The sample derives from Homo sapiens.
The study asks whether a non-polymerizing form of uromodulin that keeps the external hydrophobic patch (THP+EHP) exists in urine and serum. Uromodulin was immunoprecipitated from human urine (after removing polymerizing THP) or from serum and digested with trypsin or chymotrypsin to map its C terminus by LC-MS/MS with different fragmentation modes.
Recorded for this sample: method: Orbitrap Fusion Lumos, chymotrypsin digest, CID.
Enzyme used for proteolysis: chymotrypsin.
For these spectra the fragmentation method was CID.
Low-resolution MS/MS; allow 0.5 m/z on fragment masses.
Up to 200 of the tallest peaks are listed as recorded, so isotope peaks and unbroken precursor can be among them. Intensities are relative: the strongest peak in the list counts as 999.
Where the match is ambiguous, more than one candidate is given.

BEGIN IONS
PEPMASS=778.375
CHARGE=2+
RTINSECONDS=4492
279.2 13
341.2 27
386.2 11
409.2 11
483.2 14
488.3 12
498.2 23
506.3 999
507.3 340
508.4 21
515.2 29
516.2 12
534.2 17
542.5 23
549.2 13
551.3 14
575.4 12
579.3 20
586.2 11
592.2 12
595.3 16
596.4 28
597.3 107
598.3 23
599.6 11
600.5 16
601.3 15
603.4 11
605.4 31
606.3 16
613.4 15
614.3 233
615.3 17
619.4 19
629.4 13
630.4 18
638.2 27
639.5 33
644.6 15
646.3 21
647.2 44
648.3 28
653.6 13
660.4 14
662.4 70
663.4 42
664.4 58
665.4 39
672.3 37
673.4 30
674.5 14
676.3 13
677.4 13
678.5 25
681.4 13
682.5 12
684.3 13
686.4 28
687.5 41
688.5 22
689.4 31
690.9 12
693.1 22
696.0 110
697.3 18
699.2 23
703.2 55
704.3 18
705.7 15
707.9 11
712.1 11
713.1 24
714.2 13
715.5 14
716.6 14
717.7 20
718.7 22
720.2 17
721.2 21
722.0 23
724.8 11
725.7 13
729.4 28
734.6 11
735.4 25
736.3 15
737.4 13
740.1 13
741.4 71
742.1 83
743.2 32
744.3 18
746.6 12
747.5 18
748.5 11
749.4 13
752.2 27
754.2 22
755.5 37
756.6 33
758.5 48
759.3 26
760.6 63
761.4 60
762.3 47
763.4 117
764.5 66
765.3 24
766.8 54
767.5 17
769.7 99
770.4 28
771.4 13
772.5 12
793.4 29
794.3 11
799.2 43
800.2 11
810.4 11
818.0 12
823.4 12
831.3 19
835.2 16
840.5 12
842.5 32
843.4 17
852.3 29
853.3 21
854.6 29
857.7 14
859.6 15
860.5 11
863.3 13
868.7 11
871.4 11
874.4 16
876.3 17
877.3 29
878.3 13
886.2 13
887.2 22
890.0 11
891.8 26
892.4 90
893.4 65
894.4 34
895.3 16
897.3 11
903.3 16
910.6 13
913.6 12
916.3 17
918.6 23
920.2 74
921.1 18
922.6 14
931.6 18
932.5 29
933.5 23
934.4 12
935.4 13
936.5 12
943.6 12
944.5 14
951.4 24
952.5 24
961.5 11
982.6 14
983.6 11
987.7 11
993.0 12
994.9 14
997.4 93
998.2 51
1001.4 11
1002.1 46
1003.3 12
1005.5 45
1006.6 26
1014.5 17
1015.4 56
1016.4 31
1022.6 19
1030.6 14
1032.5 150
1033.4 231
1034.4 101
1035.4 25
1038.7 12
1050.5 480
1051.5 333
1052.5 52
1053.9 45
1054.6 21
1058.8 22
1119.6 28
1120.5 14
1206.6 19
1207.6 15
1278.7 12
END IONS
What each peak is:
506.3 → y4
605.4 → y5
662.4 → y6
763.4 → y7
892.4 → y8
1005.5 → y9
664.4 → b6
793.4 → b7
951.4 → b9
1050.5 → b10
696.0 → b13^2
646.3 → b6-H2O
647.2 → b6-NH3
877.3 → b8-NH3
1032.5 → b10-H2O
1033.4 → b10-NH3
769.7 → precursor-H2O^2
507.3 → y4 isotope
606.3 → y5 isotope
764.5 → y7 isotope
794.3 → b7 isotope
878.3 → b8-NH3 isotope
893.4 → y8 isotope
1006.6 → y9 isotope
1034.4 → b10-NH3 isotope
1051.5 → b10 isotope
Top hit: YDASNLETGVPSRF
Estimated probability: 99%
PTMs: none; Theoretical neutral mass: 1554.7314 Da; Intensity explained: 47%; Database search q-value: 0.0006; Termini: one end was not made by the enzyme; Order not fixed by the main ion series: Y1-N5, P11-R13